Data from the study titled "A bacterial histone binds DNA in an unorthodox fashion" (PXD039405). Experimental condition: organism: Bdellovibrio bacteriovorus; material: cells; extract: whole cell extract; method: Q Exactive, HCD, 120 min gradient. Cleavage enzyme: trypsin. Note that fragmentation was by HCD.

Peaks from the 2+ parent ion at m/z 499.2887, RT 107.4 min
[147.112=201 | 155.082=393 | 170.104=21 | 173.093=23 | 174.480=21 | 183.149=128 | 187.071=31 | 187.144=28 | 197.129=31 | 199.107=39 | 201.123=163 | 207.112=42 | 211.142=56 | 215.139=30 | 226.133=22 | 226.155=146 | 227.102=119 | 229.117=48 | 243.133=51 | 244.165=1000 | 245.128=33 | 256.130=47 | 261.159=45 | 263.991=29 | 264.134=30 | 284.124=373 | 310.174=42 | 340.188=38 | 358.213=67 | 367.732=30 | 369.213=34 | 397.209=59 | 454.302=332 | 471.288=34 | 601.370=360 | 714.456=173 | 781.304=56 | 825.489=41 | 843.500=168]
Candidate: GPELFPLPK
ID confidence: 0.99
PTMs: none
Calculated monoisotopic mass: 996.5644 Da
Precursor mass error: -1.6 ppm
Bond coverage: 6 of 8
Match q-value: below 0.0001
Source protein: Pentapeptide repeat-containing protein (Bd2873, Q6MJA8)
Organism: Bdellovibrio bacteriovorus
Precursor neutral mass: 996.563 Da
Stretches of unproven order: G1-P2, P6-L7
Ion assignments:
m/z 147.11: y1
m/z 244.17: y2
m/z 454.30: y4
m/z 601.37: y5
m/z 714.46: y6
m/z 843.50: y7
m/z 155.08: b2
m/z 284.12: b3
m/z 397.21: b4
m/z 226.16: y2-H2O
m/z 825.49: y7-H2O
m/z 256.13: a3
m/z 369.21: a4
m/z 183.15: internal-PL-CO
m/z 199.11: internal-PE-CO
m/z 211.14: internal-PL
m/z 215.14: internal-EL-CO
m/z 227.10: internal-PE
m/z 243.13: internal-EL
m/z 245.13: internal-FP
m/z 261.16: internal-LF
m/z 340.19: internal-PEL
m/z 358.21: internal-LFP